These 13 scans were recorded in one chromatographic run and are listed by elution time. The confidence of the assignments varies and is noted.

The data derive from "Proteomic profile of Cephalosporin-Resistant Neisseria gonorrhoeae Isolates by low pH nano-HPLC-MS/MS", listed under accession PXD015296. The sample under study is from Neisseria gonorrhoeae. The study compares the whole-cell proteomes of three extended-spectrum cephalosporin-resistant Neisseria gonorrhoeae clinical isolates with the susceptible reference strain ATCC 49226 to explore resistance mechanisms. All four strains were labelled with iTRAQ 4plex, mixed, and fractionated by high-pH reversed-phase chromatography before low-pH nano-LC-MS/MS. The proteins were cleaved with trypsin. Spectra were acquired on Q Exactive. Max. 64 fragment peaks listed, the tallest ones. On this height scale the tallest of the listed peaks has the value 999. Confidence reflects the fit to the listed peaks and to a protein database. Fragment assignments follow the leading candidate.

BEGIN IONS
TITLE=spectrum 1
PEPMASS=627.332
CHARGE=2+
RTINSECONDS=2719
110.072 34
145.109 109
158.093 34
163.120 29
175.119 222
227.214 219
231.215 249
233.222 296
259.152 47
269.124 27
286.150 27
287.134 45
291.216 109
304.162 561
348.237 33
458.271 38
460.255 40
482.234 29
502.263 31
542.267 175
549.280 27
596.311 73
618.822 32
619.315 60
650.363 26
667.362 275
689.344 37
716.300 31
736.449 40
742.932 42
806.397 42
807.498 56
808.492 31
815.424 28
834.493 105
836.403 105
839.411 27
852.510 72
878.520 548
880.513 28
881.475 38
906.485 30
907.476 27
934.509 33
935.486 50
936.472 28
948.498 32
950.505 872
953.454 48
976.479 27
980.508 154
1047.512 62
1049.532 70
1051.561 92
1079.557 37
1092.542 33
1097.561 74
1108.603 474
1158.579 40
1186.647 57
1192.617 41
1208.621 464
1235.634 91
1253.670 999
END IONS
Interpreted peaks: cleaved tag 145.11 | y1-NH3 158.09 | y1 175.12 | b1 259.15 | y2-H2O 286.15 | y2-NH3 287.13 | y2 304.16 | p-NH3^2 618.82 | b8 950.51 | b9 1079.56
Best candidate: (itraq4)-NVGITLADER with a sodium ion in place of a proton (+21.982 Da); the site is not settled
Estimated confidence: 35%

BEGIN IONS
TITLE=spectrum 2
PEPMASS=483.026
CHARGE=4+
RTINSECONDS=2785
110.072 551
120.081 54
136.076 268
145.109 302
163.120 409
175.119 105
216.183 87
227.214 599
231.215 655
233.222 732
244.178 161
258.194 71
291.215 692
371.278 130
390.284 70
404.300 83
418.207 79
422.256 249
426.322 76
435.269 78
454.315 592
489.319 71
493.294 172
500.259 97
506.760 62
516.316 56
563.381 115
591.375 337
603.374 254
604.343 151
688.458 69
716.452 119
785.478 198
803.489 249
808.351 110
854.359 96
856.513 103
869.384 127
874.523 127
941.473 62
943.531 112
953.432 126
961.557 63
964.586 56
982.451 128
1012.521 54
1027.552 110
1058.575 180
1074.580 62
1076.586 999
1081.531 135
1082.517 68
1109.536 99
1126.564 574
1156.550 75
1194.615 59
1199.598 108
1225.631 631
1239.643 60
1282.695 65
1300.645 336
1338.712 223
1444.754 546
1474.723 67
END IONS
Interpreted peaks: Imm-H 110.07 | cleaved tag 145.11 | a1 216.18 | b1 244.18 | y1 291.22 | y2 390.28 | a3 426.32 | b3 454.32 | y8^2 506.76 | a4 563.38 | b4 591.38 | y7 941.47 | y8 1012.52 | y9-NH3 1109.54 | y9 1126.56 | y10 1225.63 | y11 1338.71
Best candidate: (itraq4)-VPLHIVNAENSQAVK(itraq4) plus a sodium ion in place of a proton (+21.982 Da), site not determined
Estimated confidence: 90%

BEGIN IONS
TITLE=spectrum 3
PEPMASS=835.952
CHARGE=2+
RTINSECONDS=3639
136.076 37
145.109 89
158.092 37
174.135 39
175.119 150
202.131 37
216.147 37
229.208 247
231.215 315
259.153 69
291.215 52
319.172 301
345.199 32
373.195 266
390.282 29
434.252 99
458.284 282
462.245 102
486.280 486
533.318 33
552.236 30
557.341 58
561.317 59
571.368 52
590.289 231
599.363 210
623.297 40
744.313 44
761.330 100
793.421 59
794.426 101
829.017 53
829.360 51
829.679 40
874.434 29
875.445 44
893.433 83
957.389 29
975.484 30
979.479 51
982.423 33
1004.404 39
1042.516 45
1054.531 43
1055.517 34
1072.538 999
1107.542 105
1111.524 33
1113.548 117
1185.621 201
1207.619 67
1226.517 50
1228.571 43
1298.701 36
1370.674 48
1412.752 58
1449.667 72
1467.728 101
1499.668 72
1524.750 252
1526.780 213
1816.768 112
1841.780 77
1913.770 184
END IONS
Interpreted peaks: cleaved tag 145.11 | y1-NH3 158.09 | y1 175.12 | b1 259.15 | y3 319.17 | a2 345.20 | b2 373.20 | a3 458.28 | b3 486.28 | a4 571.37 | b4 599.36 | y9 874.43 | y10 975.48 | y11-H2O 1054.53 | y11-NH3 1055.52 | y11 1072.54 | y12 1185.62 | y13 1298.70 | y14 1412.75
Best candidate: (itraq4)-NNLLPTLAANAN(deam)GSR
Estimated confidence: 95%

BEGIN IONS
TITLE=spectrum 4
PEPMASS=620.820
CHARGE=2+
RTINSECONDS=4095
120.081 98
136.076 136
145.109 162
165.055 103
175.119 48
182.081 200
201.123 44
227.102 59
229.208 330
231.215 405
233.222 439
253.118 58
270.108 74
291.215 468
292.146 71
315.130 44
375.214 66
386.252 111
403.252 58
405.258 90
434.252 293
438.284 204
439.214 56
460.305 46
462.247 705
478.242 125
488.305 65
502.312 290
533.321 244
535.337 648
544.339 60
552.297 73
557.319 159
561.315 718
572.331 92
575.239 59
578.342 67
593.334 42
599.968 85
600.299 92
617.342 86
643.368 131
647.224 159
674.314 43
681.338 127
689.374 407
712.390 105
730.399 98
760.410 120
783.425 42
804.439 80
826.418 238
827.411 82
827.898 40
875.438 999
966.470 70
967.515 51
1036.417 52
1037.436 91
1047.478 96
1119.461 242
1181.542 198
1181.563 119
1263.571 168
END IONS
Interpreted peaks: Imm-Y 136.08 | cleaved tag 145.11 | y1 182.08 | y2 253.12 | internal QAD 315.13 | a3 434.25 | b3 462.25 | a4 533.32 | b4 561.32 | internal PYVQAD 674.31 | b5 689.37 | b6 760.41 | b7 875.44
Best candidate: (itraq4)-GPYVQADLAY
Estimated confidence: 99%

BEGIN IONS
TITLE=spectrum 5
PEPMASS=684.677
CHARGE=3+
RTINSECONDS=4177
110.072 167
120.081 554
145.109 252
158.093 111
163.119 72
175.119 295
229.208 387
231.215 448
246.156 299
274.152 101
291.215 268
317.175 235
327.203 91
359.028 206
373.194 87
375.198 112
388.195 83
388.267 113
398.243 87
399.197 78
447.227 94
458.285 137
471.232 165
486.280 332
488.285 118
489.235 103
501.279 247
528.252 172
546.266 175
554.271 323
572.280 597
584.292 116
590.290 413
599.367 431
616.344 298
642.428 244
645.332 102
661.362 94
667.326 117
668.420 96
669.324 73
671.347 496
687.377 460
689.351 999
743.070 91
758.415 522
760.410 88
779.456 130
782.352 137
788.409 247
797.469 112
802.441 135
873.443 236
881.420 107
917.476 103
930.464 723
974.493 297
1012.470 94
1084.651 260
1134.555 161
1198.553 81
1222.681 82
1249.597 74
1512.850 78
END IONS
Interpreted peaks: Imm-F 120.08 | cleaved tag 145.11 | y1-NH3 158.09 | y1 175.12 | y2 246.16 | b1 274.15 | y3 375.20 | b2 388.20 | b3-H2O 471.23 | y4 488.29 | b4-H2O 572.28 | b4 590.29 | y5 616.34 | b5-H2O 671.35 | y6 687.38 | y7 758.42 | b6 802.44 | y8 873.44 | b7 917.48 | y9 930.46 | b8 974.49 | y11 1134.56
Best candidate: (itraq4)-ENTTVIDGFGDAAQIEAR at M+1
Estimated confidence: 99%

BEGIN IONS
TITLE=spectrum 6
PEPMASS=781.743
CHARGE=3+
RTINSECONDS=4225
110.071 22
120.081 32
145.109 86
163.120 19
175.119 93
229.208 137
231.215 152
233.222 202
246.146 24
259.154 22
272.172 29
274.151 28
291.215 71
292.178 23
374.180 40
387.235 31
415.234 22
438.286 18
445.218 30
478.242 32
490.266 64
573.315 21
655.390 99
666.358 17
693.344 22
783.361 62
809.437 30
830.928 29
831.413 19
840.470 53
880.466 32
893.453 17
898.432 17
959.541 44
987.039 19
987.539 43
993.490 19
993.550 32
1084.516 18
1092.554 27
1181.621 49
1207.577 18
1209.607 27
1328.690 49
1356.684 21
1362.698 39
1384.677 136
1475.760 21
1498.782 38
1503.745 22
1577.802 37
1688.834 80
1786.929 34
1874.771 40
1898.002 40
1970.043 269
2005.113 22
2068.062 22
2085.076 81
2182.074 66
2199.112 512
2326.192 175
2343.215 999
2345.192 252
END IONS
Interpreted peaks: Imm-F 120.08 | cleaved tag 145.11 | y1 175.12 | b1 259.15 | b2 374.18 | b3 445.22 | y6 655.39 | y8 840.47 | b13^2 893.45 | y9 987.54 | a8 1181.62 | b8 1209.61 | a9 1328.69 | b9 1356.68 | y12 1362.70 | a10 1475.76 | b10 1503.75 | b12 1688.83 | y16 1970.04 | y17-NH3 2068.06 | y17 2085.08 | p 2343.22
Best candidate: (itraq4)-NDALK(itraq4)EPMFFGQPVNVAR + a sodium ion in place of a proton (+21.982 Da) (site open)
Estimated confidence: 90%

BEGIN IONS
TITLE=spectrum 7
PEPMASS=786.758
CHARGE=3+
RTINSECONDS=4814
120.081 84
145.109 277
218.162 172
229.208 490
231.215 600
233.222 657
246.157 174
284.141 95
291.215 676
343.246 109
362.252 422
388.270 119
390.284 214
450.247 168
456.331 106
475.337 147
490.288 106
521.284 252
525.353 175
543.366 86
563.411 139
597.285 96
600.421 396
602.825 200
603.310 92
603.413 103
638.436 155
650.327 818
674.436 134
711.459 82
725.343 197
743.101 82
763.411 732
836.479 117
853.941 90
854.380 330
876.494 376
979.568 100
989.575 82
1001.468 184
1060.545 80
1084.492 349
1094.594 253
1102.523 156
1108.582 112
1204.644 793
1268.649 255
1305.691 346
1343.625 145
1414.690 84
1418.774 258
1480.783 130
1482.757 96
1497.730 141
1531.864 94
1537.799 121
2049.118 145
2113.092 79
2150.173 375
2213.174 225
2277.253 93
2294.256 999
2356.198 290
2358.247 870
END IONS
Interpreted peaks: Imm-F 120.08 | cleaved tag 145.11 | a1 218.16 | b1 246.16 | y1 291.22 | y2 362.25 | b3 450.25 | y3 475.34 | b4 521.28 | b5 650.33 | y6 674.44 | b6 763.41 | b7 876.49 | b8 989.58 | y12-CH4SO 1204.64 | y12 1268.65 | y13-CH4SO 1305.69 | y14-CH4SO 1418.77 | b13 1480.78 | y15-CH4SO 1531.86 | b14 1537.80 | y20-CH4SO 2049.12 | y20 2113.09 | p 2358.25
Best candidate: (itraq4)-TFGAELILTPAAEGM(ox)AGAIAK(itraq4) with a sodium ion in place of a proton (+21.982 Da); the site is not settled
Estimated confidence: 90%

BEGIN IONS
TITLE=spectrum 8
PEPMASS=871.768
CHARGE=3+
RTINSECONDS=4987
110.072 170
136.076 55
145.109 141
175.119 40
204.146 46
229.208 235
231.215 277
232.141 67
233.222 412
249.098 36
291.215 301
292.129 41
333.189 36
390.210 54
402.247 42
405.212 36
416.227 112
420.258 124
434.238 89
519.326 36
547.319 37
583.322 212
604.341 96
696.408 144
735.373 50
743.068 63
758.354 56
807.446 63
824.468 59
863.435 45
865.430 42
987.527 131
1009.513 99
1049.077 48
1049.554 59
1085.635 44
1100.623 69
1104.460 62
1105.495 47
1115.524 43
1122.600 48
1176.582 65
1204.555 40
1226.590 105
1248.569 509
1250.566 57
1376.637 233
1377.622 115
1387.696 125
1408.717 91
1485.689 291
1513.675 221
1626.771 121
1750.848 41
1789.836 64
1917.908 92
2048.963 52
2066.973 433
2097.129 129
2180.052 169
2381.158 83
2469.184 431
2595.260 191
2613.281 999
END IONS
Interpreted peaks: Imm-H 110.07 | Imm-Y 136.08 | cleaved tag 145.11 | a1 204.15 | b1 232.14 | y1 291.22 | internal YQ 292.13 | b2 333.19 | y2-H2O 402.25 | internal LYQ 405.21 | b3-H2O 416.23 | y2 420.26 | b3 434.24 | a4 519.33 | b4 547.32 | y3 583.32 | b5 604.34 | y4 696.41 | b6 735.37 | y5-NH3 807.45 | y5 824.47 | b7 863.44 | y6 987.53 | y7 1100.62 | b10 1248.57 | b11 1376.64 | y10-NH3 1485.69 | b12 1513.68 | b13 1626.77 | y12 1750.85 | b14 1789.84 | b15 1917.91 | y15-H2O 2048.96 | y15 2066.97 | y16 2180.05 | p 2613.28
Best candidate: (itraq4)-STTLGMQTFDQHLYQLYEK(itraq4) + a sodium ion in place of a proton (+21.982 Da) (site open)
Estimated confidence: 90%

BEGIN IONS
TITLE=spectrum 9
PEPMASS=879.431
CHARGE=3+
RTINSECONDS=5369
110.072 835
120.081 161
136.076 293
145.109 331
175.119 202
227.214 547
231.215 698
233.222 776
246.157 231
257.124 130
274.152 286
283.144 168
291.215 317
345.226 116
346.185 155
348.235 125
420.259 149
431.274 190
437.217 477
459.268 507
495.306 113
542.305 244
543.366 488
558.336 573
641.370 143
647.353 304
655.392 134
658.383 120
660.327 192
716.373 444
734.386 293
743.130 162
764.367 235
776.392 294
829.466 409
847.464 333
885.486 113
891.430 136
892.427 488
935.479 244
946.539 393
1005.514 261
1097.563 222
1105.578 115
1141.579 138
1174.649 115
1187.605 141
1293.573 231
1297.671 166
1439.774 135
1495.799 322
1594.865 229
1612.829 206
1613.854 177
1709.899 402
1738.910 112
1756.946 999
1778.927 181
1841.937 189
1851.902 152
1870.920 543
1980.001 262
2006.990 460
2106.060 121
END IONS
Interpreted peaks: Imm-H 110.07 | Imm-F 120.08 | Imm-Y 136.08 | cleaved tag 145.11 | a1 246.16 | b1 274.15 | b2 437.22 | b4 647.35 | b5-H2O 716.37 | b5 734.39 | b6-H2O 829.47 | b6 847.46 | b7 946.54 | b9 1174.65 | b11 1439.77 | b14 1709.90 | b16 2006.99 | b17 2106.06
Best candidate: (itraq4)-EYPISLVLN(deam)HQGVNC(cam)HVFYAE at M+2
Estimated confidence: 60%
Other possibilities: (itraq4)-EYPISLVLNHQGVN(deam)C(cam)HVFYAE at M+2 (confidence 10%)

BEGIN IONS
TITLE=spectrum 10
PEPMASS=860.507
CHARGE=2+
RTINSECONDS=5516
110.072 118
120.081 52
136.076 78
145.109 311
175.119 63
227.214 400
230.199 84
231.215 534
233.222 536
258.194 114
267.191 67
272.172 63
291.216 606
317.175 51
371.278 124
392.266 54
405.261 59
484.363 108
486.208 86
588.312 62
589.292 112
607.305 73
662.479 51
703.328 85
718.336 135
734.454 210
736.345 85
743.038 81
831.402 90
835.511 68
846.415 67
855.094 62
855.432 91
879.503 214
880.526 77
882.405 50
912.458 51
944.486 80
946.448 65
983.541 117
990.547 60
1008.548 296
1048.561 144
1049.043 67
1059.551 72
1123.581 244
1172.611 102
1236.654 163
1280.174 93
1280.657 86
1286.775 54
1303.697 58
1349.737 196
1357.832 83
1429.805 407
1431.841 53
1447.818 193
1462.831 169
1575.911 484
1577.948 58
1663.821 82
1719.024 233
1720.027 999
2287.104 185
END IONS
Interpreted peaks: cleaved tag 145.11 | a1 230.20 | b1 258.19 | y1 291.22 | b2 371.28 | b3 484.36 | y8-H2O 990.55 | y8 1008.55 | y9 1123.58 | y10 1236.65 | y11 1349.74 | b12 1429.81 | y12 1462.83
Best candidate: (itraq4)-ILLLDEPLGALDK(itraq4) and a sodium ion in place of a proton (+21.982 Da), position not fixed by the fragments
Estimated confidence: 90%

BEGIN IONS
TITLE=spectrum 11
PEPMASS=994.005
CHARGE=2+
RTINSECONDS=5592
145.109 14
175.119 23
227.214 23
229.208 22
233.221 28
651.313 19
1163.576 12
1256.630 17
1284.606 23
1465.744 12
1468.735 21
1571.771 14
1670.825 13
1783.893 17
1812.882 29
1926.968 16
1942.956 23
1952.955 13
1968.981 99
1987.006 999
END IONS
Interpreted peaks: cleaved tag 145.11 | y1 175.12 | b4 651.31 | a10 1256.63 | b10 1284.61 | y13 1465.74 | b12 1468.74 | b15 1812.88 | p 1987.01
Best candidate: (itraq4)-FTEEIAGLQEIAMVNR, carrying a sodium ion in place of a proton (+21.982 Da) at an undetermined site
Estimated confidence: 40%

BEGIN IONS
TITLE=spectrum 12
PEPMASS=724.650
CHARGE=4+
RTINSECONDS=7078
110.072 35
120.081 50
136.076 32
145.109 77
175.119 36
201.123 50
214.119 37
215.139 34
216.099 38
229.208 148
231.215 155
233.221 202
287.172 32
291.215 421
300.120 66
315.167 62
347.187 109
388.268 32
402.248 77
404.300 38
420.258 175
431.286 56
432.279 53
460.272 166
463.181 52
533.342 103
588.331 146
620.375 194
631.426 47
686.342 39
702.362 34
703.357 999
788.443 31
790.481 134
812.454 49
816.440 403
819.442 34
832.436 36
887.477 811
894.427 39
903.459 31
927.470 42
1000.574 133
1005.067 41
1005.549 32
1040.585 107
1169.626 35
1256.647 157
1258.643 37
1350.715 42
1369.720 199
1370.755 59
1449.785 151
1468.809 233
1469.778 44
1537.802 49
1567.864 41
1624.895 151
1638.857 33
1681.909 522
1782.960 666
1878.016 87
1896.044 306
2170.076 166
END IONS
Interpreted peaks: cleaved tag 145.11 | internal IS 201.12 | internal GGV 214.12 | internal LT 215.14 | internal TGG 216.10 | y1 291.22 | internal TGGV 315.17 | b2 347.19 | y2-H2O 402.25 | y2 420.26 | a3 432.28 | b3 460.27 | y3 533.34 | b4 588.33 | y4 620.38 | b5 703.36 | a6 788.44 | y6 790.48 | b6 816.44 | b7 887.48 | y18^2 1005.07 | y19^2 1040.59 | y9 1169.63 | y10 1256.65 | y11 1369.72 | y12 1468.81 | y13 1567.86 | y14 1624.90 | y15 1681.91 | y16 1782.96 | b17 1878.02 | y17 1896.04
Best candidate: (itraq4)-AMLQDIAILTGGVVISEEVGLSLEK(itraq4) and a sodium ion in place of a proton (+21.982 Da), position not fixed by the fragments
Estimated confidence: 90%

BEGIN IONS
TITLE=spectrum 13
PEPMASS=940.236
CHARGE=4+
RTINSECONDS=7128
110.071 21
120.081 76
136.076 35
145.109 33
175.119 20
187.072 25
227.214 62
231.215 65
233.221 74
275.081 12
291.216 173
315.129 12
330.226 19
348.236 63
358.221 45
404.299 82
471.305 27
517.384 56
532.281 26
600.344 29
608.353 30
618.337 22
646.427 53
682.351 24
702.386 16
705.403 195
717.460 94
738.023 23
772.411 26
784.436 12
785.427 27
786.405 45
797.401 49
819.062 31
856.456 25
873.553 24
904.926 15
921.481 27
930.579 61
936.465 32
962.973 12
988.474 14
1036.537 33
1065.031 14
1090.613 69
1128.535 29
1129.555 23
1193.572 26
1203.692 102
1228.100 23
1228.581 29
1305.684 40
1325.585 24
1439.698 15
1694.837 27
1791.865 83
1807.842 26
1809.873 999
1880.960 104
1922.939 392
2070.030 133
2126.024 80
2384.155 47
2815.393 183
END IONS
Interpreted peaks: Imm-F 120.08 | cleaved tag 145.11 | internal GE 187.07 | internal C(cam)GG 275.08 | y1 291.22 | internal GEQ 315.13 | a3 330.23 | b3 358.22 | y2 404.30 | b4 471.31 | y3 517.38 | b5 600.34 | y4 646.43 | b11^2 682.35 | y5 717.46 | b7-H2O 784.44 | b13^2 797.40 | y7 873.55 | y8 930.58 | y9 1090.61 | b19^2 1128.54 | y10 1203.69 | b21^2 1228.10 | b14 1694.84 | b15-H2O 1791.87 | b15 1809.87 | b16 1922.94 | b17 2070.03 | b20 2384.16
Best candidate: (itraq4)-GGVIETTFREETETDLFGEQAVLC(cam)GGVAELIK(itraq4) at M+1
Estimated confidence: 98%